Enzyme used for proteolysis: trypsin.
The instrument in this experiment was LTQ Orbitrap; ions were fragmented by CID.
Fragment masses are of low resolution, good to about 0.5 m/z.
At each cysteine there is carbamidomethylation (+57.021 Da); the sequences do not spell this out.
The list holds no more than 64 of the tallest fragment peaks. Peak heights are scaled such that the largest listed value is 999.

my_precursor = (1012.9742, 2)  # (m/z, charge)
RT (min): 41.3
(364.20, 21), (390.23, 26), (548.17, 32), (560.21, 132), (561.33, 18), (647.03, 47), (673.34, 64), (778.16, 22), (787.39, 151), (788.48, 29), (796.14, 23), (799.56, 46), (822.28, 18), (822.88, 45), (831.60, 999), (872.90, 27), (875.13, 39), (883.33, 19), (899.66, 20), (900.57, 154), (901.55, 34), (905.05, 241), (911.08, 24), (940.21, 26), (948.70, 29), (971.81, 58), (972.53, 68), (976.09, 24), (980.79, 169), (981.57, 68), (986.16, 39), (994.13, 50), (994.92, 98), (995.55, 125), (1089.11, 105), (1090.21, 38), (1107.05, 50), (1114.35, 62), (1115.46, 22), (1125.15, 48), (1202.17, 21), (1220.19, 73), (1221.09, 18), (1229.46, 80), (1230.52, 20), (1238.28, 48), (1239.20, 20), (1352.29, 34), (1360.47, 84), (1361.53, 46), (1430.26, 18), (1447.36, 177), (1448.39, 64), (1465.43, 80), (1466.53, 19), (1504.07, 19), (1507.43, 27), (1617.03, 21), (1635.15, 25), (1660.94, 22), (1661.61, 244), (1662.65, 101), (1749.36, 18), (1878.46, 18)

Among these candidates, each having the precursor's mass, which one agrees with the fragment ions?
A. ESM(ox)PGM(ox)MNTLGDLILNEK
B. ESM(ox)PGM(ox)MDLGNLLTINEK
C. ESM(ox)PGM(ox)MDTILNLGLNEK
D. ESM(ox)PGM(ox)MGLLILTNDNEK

C
Ion types: b and y; matched: 14 for A, 14 for B, 22 for C and 12 for D.

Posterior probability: 0.90
Runners-up: ESM(ox)PGMM(ox)DTILNLGLNEK (0.05)
Peak assignments for the first candidate:
y3	390.23
y5	560.21
y6	673.34
y7	787.39
y8	900.57
y10	1114.35
y11	1229.46
y12	1360.47
y13	1507.43
y15	1661.61
y15²⁺	831.60
y16²⁺	905.05
b7	796.14
b8	911.08
b10	1125.15
b11	1238.28
b12	1352.29
b13	1465.43
y9-H2O	995.55
b6-H2O	647.03
b7-H2O	778.16
b9-H2O	994.13
b11-H2O	1220.19
b13-H2O	1447.36
y5 isotope	561.33
y7 isotope	788.48
y8 isotope	901.55
y10 isotope	1115.46
b11-H2O isotope	1221.09
y11 isotope	1230.52
b11 isotope	1239.20
y12 isotope	1361.53
b13 isotope	1466.53
y15 isotope	1662.65